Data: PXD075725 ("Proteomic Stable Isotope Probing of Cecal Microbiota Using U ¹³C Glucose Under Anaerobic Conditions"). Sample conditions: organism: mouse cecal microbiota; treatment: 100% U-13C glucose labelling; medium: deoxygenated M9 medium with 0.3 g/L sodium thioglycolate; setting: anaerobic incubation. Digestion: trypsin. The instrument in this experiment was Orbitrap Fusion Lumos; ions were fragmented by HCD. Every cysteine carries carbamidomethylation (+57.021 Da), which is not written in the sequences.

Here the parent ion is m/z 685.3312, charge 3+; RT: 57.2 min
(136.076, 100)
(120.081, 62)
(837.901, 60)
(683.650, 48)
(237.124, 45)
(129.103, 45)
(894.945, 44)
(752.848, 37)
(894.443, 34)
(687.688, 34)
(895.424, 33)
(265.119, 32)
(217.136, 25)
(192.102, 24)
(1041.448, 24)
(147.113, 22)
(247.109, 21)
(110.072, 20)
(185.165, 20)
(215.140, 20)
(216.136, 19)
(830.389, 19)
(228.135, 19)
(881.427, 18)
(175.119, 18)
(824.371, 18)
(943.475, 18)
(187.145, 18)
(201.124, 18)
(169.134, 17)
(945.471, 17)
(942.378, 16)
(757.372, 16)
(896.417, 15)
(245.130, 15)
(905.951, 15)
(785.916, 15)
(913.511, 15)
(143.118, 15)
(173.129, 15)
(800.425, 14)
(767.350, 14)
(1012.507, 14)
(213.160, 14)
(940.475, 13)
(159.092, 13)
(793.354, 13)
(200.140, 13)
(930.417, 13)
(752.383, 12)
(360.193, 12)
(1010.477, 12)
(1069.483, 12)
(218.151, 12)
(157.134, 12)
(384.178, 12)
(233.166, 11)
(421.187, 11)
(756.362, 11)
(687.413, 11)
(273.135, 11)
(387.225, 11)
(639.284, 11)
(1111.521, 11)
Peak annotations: 147.113 (y1 +K); 218.151 (y2 +A); 752.383 (y6); 881.427 (y7 +E); 1010.477 (y8 +E); 1111.521 (y9 +T); 245.130 (b2 +LM); 830.389 (b7); 943.475 (b8 +I); 129.103 (y1-18); 200.140 (y2-18); 201.124 (y2-17); 896.417 (y15-18^2+); 217.136 (a2); 110.072 (imm. H); 136.076 (imm. Y)
Ranked matches: {"LMLDHGYITEEEYELAK": "secure"}
PTMs: none
Formula: C92H140N20O31S
Monoisotopic mass: 2052.9714 Da
Matched intensity: 27%
Bond coverage: 8 of 16
Measured neutral mass: 2052.972 Da
Order not fixed by the main ion series: L1-M2, L3-Y7, E12-L15